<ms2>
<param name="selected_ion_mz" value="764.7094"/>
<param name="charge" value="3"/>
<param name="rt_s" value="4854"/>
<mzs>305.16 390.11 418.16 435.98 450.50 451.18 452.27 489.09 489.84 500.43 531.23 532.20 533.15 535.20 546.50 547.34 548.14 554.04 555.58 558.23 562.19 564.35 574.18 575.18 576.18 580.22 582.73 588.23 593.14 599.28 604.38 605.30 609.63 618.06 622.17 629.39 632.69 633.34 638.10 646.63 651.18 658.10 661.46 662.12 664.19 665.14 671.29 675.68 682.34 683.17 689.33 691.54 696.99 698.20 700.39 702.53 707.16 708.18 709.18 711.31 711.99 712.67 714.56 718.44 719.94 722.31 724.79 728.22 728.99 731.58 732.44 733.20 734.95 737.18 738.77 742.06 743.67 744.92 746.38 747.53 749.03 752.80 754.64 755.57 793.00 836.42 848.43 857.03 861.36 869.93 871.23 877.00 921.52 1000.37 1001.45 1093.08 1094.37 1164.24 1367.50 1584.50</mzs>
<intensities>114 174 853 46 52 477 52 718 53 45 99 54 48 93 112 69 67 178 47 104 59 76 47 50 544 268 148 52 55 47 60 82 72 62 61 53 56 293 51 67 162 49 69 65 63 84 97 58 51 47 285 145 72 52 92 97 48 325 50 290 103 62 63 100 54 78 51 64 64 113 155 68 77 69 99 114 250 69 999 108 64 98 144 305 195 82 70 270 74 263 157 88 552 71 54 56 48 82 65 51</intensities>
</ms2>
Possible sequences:
* DHAMVPLEEAAQEYQEK[+304.2071] (very high)
Mods: a TMTpro tag on K17
Formula: C93[13C]7H155N23[15N]2O34S
Monoisotopic mass: 2291.1065 Da
Matched intensity: 29%
Backbone bonds with an ion: 9 of 16
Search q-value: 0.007
Precursor neutral mass: 2291.106 Da
Annotation:
451.18 → y1
580.22 → y2
708.18 → y3
871.23 → y4
1000.37 → y5
700.39 → y9^2
869.93 → y12^2
554.04 → b5
651.18 → b6
1164.24 → b11
582.73 → b11^2
646.63 → b12^2
711.31 → b13^2
1584.50 → b14
793.00 → b14^2
857.03 → b15^2
921.52 → b16^2
562.19 → y2-18
452.27 → y1 iso1
709.18 → y3 iso1
1001.45 → y5 iso1

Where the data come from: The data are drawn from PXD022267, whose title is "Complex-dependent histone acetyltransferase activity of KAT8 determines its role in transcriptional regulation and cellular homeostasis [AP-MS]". Sample from Homo sapiens. Conditions of this sample: strain: THP-1; material: cells, anti-FLAG immunoprecipitate; treatment: anti-FLAG pull-down; mixed bait: parental, FLAG-KANSL2, FLAG-KANSL3, FLAG-KAT8. The protease used was trypsin. Setup: Orbitrap Fusion Lumos, CID. The fragment scans are low resolution (about ±0.5 m/z).